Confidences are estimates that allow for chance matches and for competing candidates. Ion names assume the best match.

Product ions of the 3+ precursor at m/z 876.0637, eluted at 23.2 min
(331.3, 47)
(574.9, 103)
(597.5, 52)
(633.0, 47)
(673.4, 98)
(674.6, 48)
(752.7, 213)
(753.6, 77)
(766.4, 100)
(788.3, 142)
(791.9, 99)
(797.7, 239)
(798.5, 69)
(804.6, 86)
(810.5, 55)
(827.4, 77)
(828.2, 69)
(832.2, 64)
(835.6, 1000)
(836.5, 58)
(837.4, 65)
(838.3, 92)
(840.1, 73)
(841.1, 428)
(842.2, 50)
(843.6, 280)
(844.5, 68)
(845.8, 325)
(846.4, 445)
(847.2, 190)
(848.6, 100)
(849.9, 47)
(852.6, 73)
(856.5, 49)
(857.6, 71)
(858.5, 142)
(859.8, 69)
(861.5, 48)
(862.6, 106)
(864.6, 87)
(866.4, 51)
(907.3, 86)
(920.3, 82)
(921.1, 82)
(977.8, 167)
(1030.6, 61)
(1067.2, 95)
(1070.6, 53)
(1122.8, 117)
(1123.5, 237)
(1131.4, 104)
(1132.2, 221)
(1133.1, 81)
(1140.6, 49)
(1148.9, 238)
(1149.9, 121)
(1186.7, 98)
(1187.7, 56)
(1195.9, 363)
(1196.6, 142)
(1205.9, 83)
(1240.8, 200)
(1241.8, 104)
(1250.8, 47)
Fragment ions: -
Match: unidentified
Precursor neutral mass: 2625.169 Da

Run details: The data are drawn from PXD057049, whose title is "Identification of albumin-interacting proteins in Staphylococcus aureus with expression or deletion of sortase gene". Sample origin: Staphylococcus aureus. Sample conditions: genotype: srtA deletion; treatment: albumin bait; extract: albumin pull-down. Proteolysis: trypsin. How were the spectra acquired? On LTQ Orbitrap Elite, using CID. Low-resolution MS/MS; allow 0.5 m/z on fragment masses.